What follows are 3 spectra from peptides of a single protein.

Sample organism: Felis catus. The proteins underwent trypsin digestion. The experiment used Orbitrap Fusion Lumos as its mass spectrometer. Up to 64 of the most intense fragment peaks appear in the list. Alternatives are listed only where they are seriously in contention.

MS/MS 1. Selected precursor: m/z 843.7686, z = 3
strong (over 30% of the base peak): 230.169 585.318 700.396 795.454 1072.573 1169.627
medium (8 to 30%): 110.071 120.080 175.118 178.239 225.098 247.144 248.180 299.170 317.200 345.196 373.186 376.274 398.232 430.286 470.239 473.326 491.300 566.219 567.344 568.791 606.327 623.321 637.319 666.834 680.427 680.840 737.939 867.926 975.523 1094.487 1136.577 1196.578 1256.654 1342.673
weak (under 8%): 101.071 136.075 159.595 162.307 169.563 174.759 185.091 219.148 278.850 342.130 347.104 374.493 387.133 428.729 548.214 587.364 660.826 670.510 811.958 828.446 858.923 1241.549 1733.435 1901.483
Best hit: [TMT6plex]-SLHLDPEDHSPPFQPISVER
Estimated probability: 99%
Other candidates: -
Identified fragments: {"y1+": 175.12, "y6+": 700.40, "y7+": 828.45, "y8+": 975.52, "y9+": 1072.57, "y10+": 1169.63, "y10++": 585.32, "y11+": 1256.65, "y15++": 867.93, "b1+": 317.20, "b2+": 430.29, "b3+": 567.34, "b4+": 680.43, "b5+": 795.45, "b5++": 398.23, "b8+": 1136.58, "b8++": 568.79, "b9++": 637.32, "b10++": 680.84, "y15-H2O++": 858.92, "internal SP": 185.09, "internal HS": 225.10, "internal DPE": 342.13, "internal PFQ": 373.19, "internal PPFQ": 470.24, "internal PEDHS": 566.22, "Imm-Q": 101.07, "Imm-H": 110.07, "Imm-F": 120.08, "cleaved tag": 230.17}

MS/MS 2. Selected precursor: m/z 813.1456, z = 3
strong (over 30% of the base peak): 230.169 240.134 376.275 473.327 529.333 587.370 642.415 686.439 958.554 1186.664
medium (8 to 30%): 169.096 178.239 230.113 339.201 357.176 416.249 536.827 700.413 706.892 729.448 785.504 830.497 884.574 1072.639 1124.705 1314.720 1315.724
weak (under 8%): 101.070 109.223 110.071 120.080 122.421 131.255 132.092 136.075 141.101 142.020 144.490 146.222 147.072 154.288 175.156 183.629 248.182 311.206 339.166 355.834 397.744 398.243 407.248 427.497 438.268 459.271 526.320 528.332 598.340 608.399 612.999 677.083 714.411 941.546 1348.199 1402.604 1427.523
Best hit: [TMT6plex]-WLISTQLDQPAAVVVNPK[TMT6plex]
Estimated probability: 99%
Other candidates: -
Identified fragments: {"y1+": 376.28, "y2+": 473.33, "y3+": 587.37, "y4+": 686.44, "y5+": 785.50, "y6+": 884.57, "b1+": 416.25, "b2+": 529.33, "b3+": 642.42, "b4+": 729.45, "b5+": 830.50, "b6+": 958.55, "b8+": 1186.66, "b9+": 1314.72, "internal PA-CO": 141.10, "internal PA": 169.10, "internal TQ": 230.11, "internal PAA": 240.13, "internal PAAV": 339.20, "internal QLD": 357.18, "internal PAAVV": 438.27, "Imm-Q": 101.07, "cleaved tag": 230.17, "b9+ iso1": 1315.72}

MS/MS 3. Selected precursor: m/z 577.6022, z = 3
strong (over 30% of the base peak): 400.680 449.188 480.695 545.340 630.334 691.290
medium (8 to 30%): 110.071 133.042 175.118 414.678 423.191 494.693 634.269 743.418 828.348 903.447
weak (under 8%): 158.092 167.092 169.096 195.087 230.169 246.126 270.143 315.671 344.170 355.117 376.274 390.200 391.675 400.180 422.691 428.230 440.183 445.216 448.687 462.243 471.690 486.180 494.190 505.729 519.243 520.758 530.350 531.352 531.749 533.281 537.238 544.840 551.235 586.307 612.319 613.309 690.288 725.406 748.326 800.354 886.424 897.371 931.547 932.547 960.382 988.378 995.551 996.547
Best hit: [TMT6plex]-C[Carbamidomethyl]EDGHC[Carbamidomethyl]IPATWR
Estimated probability: 99%
Other candidates: -
Identified fragments: {"y1+": 175.12, "y3+": 462.24, "y4+": 533.28, "y5+": 630.33, "y5++": 315.67, "y6+": 743.42, "y7+": 903.45, "y8++": 520.76, "b1+": 390.20, "b2+": 519.24, "b3+": 634.27, "b4+": 691.29, "b5+": 828.35, "b5++": 414.68, "b6+": 988.38, "b6++": 494.69, "b7++": 551.24, "y1-NH3+": 158.09, "y2-NH3+": 344.17, "y3-NH3+": 445.22, "y5-H2O+": 612.32, "y5-NH3+": 613.31, "y6-H2O+": 725.41, "y7-NH3+": 886.42, "a5+": 800.35, "a6+": 960.38, "internal GH-CO": 167.09, "internal PA": 169.10, "internal GH": 195.09, "internal PAT": 270.14, "internal GHC[Carbamidomethyl]": 355.12, "Imm-H": 110.07, "Imm-C(cam)": 133.04, "cleaved tag": 230.17}

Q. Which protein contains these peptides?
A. EGF-like domain-containing protein (LRP2, A0ABI8A380).